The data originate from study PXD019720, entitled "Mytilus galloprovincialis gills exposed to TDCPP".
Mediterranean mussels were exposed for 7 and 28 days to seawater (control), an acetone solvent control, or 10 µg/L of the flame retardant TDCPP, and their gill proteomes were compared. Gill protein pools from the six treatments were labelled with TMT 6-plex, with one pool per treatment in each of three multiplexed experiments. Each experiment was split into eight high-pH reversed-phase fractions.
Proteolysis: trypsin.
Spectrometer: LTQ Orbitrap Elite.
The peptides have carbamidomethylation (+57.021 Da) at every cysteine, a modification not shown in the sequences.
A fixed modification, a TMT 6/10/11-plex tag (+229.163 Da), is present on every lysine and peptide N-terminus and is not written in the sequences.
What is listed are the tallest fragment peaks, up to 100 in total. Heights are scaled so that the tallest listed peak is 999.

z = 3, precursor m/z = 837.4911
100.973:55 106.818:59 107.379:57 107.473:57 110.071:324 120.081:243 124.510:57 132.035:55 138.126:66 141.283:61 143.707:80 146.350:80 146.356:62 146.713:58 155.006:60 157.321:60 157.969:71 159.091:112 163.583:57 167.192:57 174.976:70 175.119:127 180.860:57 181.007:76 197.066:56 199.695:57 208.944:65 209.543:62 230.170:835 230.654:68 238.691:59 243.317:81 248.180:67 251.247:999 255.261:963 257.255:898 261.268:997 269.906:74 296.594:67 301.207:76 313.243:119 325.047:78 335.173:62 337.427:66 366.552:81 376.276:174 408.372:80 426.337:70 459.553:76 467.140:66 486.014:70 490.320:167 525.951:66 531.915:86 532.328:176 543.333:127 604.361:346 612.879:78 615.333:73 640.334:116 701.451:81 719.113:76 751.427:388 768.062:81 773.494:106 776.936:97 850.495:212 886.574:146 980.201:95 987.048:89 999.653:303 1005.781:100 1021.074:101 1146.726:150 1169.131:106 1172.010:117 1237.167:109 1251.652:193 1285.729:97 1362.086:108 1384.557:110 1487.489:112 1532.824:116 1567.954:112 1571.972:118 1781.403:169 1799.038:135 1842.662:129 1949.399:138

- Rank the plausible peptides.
  GKEILFLSENAVFNNK
Estimated probability: 99%

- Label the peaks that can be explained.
  imm(F) 120.081, whole tag 230.170, y1 376.276, y2 490.320, y3 604.361, y4 751.427, b3 773.494, y5 850.495, b4 886.574, b5 999.653, b6 1146.726, y9 1251.652

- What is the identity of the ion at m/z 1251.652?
  The signal at m/z 1251.652 corresponds to y9, namely the last 9 residues (SENAVFNNK), charge 1+.